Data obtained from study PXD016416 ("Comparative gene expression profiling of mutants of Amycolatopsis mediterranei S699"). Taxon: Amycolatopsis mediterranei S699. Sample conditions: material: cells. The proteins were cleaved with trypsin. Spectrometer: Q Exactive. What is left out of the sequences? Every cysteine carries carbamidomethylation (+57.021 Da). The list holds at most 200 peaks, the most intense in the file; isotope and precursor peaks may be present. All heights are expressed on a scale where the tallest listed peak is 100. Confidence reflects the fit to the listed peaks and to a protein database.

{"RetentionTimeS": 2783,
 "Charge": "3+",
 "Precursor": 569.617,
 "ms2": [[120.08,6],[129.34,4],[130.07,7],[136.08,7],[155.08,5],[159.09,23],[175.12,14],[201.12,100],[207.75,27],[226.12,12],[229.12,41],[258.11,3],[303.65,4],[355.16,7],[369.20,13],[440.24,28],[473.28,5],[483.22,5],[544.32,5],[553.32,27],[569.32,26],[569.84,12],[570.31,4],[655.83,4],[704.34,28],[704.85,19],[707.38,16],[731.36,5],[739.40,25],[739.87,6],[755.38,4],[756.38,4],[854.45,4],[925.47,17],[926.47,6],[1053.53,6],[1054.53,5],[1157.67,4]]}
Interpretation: DIAPGAEQWWLAGHR
Assignment confidence: 0.99
PTMs: none | From protein: Nicotinate-nucleotide--dimethylbenzimidazole phosphoribosyltransferase (RAM_36160, A0A9R0UCF0) | Residues: 268-282 | Neutral mass: 1705.829 Da | Order taken from the database: D1-I2, G5-Q8, G13-H14
Peak assignments: {"201.12": "a2", "229.12": "b2", "440.24": "y4", "704.34": "y12++", "553.32": "y5", "739.40": "y6", "159.09": "imm(W)", "704.85": "y12++ 13C", "925.47": "y7", "175.12": "y1", "369.20": "y3", "226.12": "int. APG", "355.16": "int. PGAE", "926.47": "y7 13C", "739.87": "y13++", "483.22": "int. PGAEQ", "155.08": "int. PG", "655.83": "y11++", "258.11": "int. EQ"}